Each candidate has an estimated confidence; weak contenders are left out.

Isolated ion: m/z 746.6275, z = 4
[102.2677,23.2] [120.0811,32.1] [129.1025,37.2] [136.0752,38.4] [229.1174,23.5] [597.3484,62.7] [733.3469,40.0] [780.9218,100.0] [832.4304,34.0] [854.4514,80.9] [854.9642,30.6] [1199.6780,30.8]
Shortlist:
- MGKSSIEVESVEFPEDVTQADFVAKLK | 60%
- other | 40%
Measured neutral mass: 2982.481 Da
Explained peaks: 120.0811 -> immonium F, 129.1025 -> y1-H2O, 229.1174 -> internal EV, 733.3469 -> b7, 780.9218 -> y14++, 832.4304 -> b8, 854.4514 -> y15++

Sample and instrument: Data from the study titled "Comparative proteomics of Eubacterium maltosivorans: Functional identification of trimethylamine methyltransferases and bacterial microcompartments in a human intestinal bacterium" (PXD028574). The sample derives from Eubacterium maltosivorans. Sample details: material: cells; medium: basal medium with 2.5 g/L peptone and 2.5 g/L yeast extract; time: late exponential phase. Proteins were subjected to digestion with trypsin. Fragmentation: HCD; instrument: Orbitrap Exploris 480.